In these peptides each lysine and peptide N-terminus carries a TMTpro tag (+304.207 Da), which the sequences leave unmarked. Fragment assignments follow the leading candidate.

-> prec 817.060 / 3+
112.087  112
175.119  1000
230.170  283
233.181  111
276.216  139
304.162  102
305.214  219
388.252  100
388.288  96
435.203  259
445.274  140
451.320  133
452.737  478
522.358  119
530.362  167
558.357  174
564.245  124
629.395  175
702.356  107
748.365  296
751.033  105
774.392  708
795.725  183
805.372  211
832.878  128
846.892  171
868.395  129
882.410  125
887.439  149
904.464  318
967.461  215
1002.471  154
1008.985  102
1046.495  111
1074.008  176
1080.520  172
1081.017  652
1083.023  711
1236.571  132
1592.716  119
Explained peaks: y(1)+ +R 175.119 | y(2)+ +E 304.162 | y(3)+ +M 435.203 | y(4)+ +E 564.245 | y(6)+ +AI 748.365 | y(7)+ +R 904.464 | y(7)++ 452.737 | y(16)++ 805.372 | y(7)-NH3+ 887.439 | y(8)-NH3+ 1002.471 | y(10)-NH3+ 1236.571 | y(16)-NH3+ 1592.716 | b(2)-CH4SO+ 445.274 | b(3)-CH4SO+ 558.357 | b(4)-CH4SO+ 629.395 | parent-CH4SO+++ 795.725 | immonium R-NH3 112.087 | intact tag 305.214
Proposed peptides:
- M[Oxidation]GLAM[Oxidation]GGGGGASFDRAIEMER - 0.90
Mods: oxidation on M1 and oxidation on M5
Formula: C94[13C]7H166N28[15N]2O34S3
Theoretical neutral mass: 2448.1520 Da
Cleavages seen: 7 of 20
Protein match: Heterogeneous nuclear ribonucleoprotein M (HNRNPM, P52272)
Position in protein: 607-627
Residues the ladder does not order: M1-M5, G6-D14, A16-I17

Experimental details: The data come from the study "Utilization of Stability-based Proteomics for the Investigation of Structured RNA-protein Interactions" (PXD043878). Material from Homo sapiens was analysed. Recorded for this sample: strain: LNCaP; material: nuclear lysate. The peptides result from digestion with trypsin. Acquired on Orbitrap Exploris 480 with HCD.